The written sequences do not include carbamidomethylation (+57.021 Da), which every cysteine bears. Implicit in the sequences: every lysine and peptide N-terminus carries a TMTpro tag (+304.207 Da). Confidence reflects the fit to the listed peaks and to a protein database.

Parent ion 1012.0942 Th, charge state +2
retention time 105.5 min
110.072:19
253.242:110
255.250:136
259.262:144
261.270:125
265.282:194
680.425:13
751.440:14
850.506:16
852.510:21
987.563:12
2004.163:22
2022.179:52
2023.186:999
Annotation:
110.072 Imm-H
680.425 y3
751.440 b4
850.506 b5
852.510 y5
987.563 b6
2023.186 precursor
Call: LMTTVHAITATQK (strong)
Modifications: only the fixed ones
Calculated mass: 2022.1793 Da
Precursor mass error: -2.7 ppm
Measured neutral mass: 2022.174 Da
Residues the ladder does not order: L1-T4, A7-I8, T9-A10, T11-K13

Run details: The analysed material came from Cricetulus griseus. Sample details: run type: fraction series; strain: CHO-K1 GS; material: cells; extract: tryptic peptides, high pH reversed-phase fraction; fraction: fraction 4. Digested with trypsin. Measurements were performed with timsTOF Pro as the instrument.